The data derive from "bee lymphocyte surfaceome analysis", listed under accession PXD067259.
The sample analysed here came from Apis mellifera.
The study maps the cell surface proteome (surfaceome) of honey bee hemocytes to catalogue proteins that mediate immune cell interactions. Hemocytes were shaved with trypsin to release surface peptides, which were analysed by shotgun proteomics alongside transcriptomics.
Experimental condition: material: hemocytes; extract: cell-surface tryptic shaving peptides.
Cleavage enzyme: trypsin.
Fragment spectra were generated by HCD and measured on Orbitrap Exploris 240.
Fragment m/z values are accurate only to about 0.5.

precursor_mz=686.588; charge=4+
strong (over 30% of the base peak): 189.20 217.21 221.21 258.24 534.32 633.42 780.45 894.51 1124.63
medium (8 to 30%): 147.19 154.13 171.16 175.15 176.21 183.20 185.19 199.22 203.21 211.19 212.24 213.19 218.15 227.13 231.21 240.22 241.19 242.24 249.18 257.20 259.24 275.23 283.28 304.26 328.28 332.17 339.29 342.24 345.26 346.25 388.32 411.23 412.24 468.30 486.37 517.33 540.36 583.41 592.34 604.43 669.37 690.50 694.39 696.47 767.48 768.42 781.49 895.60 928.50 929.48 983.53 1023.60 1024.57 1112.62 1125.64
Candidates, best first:
* SEEPLKEDIKPVHEESEYSELQK (confidence 99%)
Modified residues: none
Formula: C119H187N29O45
Monoisotopic mass: 2742.3236 Da
Cleavages seen: 11 of 22
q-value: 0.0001
Source protein: Hypoxia up-regulated protein 1 (LOC551763, A0A7M7R7W3)
Observed mass: 2742.323 Da
Stretches of unproven order: S1-E2, P4-D8, I9-E14, S16-E17
Ion assignments:
y1 +K: 147.19
y2 +Q: 275.23
y3 +L: 388.32
y4 +E: 517.33
y5 +S: 604.43
y6 +Y: 767.48
y8 +SE: 983.53
y9 +E: 1112.62
b2 +SE: 217.21
b3 +E: 346.25
b8: 928.50
y2-18: 257.20
y2-17: 258.24
b9-18: 1023.60
a2: 189.20
y6 isotope: 768.42
b8 isotope: 929.48